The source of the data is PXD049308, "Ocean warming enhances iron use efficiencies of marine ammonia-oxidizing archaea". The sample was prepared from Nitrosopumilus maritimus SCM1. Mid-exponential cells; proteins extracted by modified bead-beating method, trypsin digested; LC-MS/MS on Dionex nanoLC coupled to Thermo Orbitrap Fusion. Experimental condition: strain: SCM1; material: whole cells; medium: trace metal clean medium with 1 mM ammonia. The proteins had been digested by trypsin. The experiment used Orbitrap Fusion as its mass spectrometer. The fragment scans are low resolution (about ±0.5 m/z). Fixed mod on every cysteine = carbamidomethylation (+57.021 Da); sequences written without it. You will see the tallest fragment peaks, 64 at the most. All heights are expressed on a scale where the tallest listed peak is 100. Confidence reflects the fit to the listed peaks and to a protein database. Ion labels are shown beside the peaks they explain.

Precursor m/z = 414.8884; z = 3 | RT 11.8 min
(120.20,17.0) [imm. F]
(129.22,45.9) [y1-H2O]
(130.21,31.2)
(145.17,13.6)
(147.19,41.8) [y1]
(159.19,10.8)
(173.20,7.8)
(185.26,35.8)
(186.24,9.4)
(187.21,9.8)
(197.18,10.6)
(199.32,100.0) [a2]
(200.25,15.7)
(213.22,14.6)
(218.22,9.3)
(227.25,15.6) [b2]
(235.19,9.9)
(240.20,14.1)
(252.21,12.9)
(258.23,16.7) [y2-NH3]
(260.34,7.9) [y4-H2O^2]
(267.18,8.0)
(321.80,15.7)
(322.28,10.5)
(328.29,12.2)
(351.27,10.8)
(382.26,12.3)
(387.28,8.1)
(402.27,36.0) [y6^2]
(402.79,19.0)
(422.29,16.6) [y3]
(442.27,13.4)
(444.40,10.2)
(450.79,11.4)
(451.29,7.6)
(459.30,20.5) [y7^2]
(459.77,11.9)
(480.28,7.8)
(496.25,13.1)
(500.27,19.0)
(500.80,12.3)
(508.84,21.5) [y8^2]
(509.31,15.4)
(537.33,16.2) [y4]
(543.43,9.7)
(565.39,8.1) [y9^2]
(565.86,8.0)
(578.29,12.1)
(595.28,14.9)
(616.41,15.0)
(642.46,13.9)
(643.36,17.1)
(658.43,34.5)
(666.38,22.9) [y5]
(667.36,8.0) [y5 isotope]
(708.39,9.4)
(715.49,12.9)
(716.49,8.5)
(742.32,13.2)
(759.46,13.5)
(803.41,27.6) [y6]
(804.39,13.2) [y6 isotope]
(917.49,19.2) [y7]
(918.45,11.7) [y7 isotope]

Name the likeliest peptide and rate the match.
LIVNHEDFQK - 0.99

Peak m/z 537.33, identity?
The signal at m/z 537.33 corresponds to y4, namely the last 4 residues (DFQK), charge 1+.

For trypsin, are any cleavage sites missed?
No missed sites.

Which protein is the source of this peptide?
AAA family ATPase, CDC48 subfamily (Nmar_0101, A9A140), residues 418 to 427.

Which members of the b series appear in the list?
b2.